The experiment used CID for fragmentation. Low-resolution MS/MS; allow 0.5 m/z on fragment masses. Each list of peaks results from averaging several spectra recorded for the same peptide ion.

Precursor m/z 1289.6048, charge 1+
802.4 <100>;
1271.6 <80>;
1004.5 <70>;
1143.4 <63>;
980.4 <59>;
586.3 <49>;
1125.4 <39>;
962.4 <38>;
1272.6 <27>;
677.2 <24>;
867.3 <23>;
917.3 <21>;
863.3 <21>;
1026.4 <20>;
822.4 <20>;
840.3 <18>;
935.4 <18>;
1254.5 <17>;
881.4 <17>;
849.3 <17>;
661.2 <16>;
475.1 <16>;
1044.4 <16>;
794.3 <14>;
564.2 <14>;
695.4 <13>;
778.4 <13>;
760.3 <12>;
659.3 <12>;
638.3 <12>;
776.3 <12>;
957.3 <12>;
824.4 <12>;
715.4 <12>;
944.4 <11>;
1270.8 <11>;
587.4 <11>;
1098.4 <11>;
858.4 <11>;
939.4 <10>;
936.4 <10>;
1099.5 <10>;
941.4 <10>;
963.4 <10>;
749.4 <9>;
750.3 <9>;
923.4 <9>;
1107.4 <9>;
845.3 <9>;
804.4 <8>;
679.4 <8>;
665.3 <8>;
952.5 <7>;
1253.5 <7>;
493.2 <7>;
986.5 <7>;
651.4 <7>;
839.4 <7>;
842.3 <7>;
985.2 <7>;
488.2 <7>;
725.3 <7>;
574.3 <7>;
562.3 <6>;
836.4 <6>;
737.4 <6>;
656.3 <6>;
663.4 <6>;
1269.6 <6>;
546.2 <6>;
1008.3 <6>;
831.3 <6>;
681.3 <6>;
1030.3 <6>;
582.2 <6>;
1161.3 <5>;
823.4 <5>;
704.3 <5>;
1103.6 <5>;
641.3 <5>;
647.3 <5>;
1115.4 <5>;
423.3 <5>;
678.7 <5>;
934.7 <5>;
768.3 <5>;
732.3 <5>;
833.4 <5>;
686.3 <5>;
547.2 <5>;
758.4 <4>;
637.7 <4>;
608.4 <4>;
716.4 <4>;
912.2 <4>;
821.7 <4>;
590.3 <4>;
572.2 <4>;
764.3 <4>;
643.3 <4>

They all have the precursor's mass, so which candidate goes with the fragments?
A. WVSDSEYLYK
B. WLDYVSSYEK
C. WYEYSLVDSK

A. How many b and y ions does each candidate match? 12 for A, 4 for B and 4 for C.

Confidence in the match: confident
Annotation: 586.3 is y_4; 587.4 is y_4 iso1; 715.4 is y_5; 716.4 is y_5 iso1; 802.4 is y_6; 849.3 is b_7-H2O; 867.3 is b_7; 917.3 is y_7; 962.4 is b_8-H2O; 963.4 is b_8-H2O iso1; 980.4 is b_8; 1004.5 is y_8; 1125.4 is b_9-H2O; 1143.4 is b_9; 1271.6 is p-H2O